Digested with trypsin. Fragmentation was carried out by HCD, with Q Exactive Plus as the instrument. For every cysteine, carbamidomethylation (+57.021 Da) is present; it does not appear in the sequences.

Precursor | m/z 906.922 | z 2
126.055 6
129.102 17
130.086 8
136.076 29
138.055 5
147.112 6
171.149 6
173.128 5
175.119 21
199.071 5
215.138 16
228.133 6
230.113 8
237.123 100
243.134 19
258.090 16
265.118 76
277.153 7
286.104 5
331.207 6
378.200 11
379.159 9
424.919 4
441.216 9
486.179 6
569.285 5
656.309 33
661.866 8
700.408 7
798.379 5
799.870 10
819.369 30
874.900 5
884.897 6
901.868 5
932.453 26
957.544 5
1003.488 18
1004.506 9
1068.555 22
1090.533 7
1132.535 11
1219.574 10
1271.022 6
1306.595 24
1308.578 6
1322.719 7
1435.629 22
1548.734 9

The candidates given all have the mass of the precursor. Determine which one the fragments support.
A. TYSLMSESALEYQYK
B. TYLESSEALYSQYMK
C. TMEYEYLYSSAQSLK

Choice B, TYLESSEALYSQYMK.

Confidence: near certain, 99%
Peak identities: 237.123 (a2), 265.118 (b2), 656.309 (y5), 819.369 (y6), 136.076 (Imm-Y), 932.453 (y7), 1306.595 (y11), 1435.629 (y12), 243.134 (internal-LE), 1003.488 (y8), 129.102 (y1-18), 215.138 (internal-LE-28), 378.200 (b3), 1132.535 (y9), 1219.574 (y10), 379.159 (internal-YSQ), 441.216 (y3), 1548.734 (y13), 130.086 (y1-17), 277.153 (internal-YL), 147.112 (y1)